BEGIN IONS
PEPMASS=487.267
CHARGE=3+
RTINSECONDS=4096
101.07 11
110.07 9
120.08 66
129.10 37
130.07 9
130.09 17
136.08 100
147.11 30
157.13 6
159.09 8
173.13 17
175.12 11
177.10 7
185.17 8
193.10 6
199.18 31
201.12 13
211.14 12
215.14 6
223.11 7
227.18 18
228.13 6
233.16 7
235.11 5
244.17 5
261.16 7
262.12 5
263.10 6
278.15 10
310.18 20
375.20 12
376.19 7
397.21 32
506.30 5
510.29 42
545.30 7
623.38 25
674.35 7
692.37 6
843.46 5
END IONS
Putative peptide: ILFDQGYILSYK
Estimated probability: 0.99
Molecular formula: C71H106N14O19; Matched intensity: 77%; Bonds covered: 8 of 11; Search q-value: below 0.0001; Neutral mass: 1458.779 Da
Matched peaks: 101.07 (Imm-Q) | 120.08 (Imm-F) | 129.10 (y1-H2O) | 130.09 (y1-NH3) | 136.08 (Imm-Y) | 147.11 (y1) | 173.13 (LS-CO internal) | 199.18 (a2) | 201.12 (LS internal) | 227.18 (b2) | 233.16 (LF-CO internal) | 235.11 (FD-CO internal) | 261.16 (LF internal) | 263.10 (FD internal) | 310.18 (y2) | 376.19 (LFD internal) | 397.21 (y3) | 510.29 (y4) | 623.38 (y5) | 674.35 (b6) | 843.46 (y7)

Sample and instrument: The material is from Maribacter sp. MAR_2009_72. Recorded for this sample: strain: MAR_2009_72 (DSM 29384); material: cells; medium: HaHa_100V with 0.3 g/L casamino acids; treatment: galactose; dose: 2 g/L; time: harvest at OD600 0.25. The enzyme used for digestion was trypsin. Instrument: Q Exactive HF; fragmentation: HCD.